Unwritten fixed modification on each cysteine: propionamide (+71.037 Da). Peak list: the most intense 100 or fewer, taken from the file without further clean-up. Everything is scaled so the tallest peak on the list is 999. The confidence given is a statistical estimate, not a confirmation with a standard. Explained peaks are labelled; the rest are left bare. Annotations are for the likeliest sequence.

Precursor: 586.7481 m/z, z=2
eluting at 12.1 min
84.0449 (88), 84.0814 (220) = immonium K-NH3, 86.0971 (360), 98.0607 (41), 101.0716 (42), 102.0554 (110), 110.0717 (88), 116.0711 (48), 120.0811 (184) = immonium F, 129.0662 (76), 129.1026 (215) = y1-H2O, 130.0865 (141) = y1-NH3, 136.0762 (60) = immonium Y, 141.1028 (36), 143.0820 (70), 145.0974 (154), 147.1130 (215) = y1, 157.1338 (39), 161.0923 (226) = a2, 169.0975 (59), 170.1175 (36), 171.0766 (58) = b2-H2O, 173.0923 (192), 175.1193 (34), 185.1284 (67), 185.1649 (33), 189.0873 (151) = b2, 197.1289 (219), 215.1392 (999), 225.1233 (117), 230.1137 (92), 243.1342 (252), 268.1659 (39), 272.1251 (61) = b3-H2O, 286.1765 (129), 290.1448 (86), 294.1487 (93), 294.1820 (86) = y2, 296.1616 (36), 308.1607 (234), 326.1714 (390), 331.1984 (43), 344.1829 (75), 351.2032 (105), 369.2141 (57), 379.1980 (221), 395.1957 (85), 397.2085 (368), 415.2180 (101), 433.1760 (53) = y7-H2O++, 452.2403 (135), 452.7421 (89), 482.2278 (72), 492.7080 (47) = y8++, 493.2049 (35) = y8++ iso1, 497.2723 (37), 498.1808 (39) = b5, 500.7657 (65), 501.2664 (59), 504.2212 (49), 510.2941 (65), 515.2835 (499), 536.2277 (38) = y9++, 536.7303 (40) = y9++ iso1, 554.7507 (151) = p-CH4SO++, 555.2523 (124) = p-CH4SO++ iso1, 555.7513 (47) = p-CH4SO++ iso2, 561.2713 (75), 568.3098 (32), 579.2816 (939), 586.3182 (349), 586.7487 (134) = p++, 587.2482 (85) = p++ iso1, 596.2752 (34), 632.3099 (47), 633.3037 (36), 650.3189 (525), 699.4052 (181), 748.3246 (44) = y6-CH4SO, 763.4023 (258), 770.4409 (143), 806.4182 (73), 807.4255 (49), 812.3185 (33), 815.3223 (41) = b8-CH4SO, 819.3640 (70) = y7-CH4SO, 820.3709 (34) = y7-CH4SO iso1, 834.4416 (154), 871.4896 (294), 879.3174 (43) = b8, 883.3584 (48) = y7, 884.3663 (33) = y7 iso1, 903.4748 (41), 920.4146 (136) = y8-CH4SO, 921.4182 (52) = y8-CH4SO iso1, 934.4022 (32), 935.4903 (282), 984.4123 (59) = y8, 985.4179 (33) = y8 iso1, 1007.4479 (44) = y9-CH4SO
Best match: TSTADYAM(ox)FK with a sodium ion in place of a proton (+21.982 Da); the site is not settled
Confidence: weak, 40%
Next best: none

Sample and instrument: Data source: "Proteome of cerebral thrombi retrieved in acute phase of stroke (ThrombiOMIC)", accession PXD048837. The sample is from Homo sapiens. Experimental condition: material: cerebral thrombus; clinical group: acute ischemic stroke with large vessel occlusion; treatment: mechanical thrombectomy; extract: gel portion 130-40 kDa, in-gel tryptic digest. The protease here was trypsin. Acquired on Q Exactive with HCD.